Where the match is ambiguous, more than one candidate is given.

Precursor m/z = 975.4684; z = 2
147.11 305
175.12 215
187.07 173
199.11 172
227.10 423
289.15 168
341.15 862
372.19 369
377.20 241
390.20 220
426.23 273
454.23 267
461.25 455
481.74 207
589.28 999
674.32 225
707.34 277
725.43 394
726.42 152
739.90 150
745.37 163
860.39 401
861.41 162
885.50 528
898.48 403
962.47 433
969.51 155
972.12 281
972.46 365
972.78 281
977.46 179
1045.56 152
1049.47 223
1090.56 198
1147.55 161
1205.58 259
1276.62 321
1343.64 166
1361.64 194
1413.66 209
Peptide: (fo)-LFTFHADIC(pam)TLPDTEK - 0.85
Formula: C88H132N20O28S
Error: -0.9 ppm
Intensity explained: 44%
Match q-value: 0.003
Species: Bos taurus
Precursor neutral mass: 1948.922 Da
Peak annotations: 147.11 is y1; 377.20 is y3; 589.28 is y5; 977.46 is y8; 1090.56 is y9; 1205.58 is y10; 1276.62 is y11; 1413.66 is y12; 707.34 is y12²⁺; 289.15 is b2; 390.20 is b3; 674.32 is b5; 745.37 is b6; 860.39 is b7; 1147.55 is b9; 1361.64 is b11; 372.19 is b3-H2O; 1343.64 is b11-H2O; 187.07 is int. AD

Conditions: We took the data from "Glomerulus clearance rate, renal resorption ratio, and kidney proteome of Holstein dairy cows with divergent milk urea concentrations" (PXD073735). Origin (species): Bos taurus. Digested with trypsin. Acquisition was done on Q Exactive HF.